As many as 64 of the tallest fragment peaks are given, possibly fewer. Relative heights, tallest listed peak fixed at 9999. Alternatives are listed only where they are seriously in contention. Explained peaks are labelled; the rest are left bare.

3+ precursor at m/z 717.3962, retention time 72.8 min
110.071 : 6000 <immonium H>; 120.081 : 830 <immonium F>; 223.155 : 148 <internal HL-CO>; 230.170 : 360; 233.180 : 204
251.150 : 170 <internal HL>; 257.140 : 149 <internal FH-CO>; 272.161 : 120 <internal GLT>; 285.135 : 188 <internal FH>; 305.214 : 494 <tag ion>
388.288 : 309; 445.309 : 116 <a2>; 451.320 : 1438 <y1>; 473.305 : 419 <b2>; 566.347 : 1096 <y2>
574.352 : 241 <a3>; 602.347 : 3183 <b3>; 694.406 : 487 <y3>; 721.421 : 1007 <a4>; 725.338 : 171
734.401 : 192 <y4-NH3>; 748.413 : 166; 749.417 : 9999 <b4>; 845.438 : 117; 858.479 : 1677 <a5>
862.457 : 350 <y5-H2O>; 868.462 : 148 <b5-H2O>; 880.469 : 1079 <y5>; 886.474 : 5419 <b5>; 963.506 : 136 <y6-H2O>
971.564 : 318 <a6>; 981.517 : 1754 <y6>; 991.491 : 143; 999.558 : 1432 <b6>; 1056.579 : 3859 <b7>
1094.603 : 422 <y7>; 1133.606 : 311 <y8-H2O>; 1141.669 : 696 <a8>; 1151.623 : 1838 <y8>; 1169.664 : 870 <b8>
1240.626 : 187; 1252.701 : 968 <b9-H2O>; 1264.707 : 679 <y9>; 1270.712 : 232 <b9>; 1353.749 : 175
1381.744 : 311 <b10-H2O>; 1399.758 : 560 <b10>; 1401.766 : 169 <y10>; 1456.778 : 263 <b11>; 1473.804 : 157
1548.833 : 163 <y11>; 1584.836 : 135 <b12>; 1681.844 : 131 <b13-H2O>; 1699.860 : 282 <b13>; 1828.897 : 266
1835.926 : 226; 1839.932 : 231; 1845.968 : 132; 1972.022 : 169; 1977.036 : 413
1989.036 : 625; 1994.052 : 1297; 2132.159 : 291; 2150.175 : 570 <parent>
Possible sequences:
#1 (tmtpro)-PAEFHLGLTEGQDK(tmtpro) (99%)
Theoretical neutral mass: 2149.1665 Da | Mass error: +0.1 ppm | Bond coverage: 12 of 13 | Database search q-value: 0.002 | Protein match: Microtubule-associated protein (Map4, A0A8I5ZRQ1) | Protein positions: 130-143

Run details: The biological source of the sample is Rattus norvegicus. The sample: material: hippocampus; time: young adult (8 weeks old at start); tmt mix: ethanol gavage and water gavage rats; fraction: 1. Digestion protease: trypsin. Note that the instrument was Q Exactive HF.